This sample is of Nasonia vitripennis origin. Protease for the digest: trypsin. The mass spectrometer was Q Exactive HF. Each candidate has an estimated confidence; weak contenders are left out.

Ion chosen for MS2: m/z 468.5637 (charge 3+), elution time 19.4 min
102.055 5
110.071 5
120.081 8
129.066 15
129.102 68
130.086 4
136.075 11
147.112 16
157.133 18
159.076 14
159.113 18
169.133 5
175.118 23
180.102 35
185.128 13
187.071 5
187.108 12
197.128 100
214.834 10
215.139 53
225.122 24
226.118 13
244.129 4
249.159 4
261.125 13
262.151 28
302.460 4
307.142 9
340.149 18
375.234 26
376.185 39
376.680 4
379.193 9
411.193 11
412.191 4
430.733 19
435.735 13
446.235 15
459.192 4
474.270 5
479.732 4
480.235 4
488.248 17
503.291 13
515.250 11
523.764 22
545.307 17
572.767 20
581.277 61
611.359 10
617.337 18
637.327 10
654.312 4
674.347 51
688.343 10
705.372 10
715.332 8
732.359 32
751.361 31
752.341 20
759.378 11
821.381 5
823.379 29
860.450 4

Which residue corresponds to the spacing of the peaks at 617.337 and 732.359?
It works out to 115.022, which fits aspartate (D) (residue mass 115.027).

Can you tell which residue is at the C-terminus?
It is arginine (R).

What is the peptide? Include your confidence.
EIDADKDNQLSR
Chance of being right: 99%

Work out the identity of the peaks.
[(102.055, "a_1"), (175.118, "y_1"), (215.139, "a_2"), (225.122, "b_2-H2O"), (262.151, "y_2"), (340.149, "b_3-H2O"), (375.234, "y_3"), (411.193, "b_4-H2O"), (430.733, "y_7++"), (479.732, "y_8-NH3++"), (480.235, "y_8-NH3++ iso1"), (488.248, "y_8++"), (503.291, "y_4"), (515.250, "y_9-NH3++"), (523.764, "y_9++"), (572.767, "y_10-NH3++"), (581.277, "y_10++"), (617.337, "y_5"), (654.312, "b_6-H2O"), (715.332, "y_6-NH3"), (732.359, "y_6"), (860.450, "y_7")]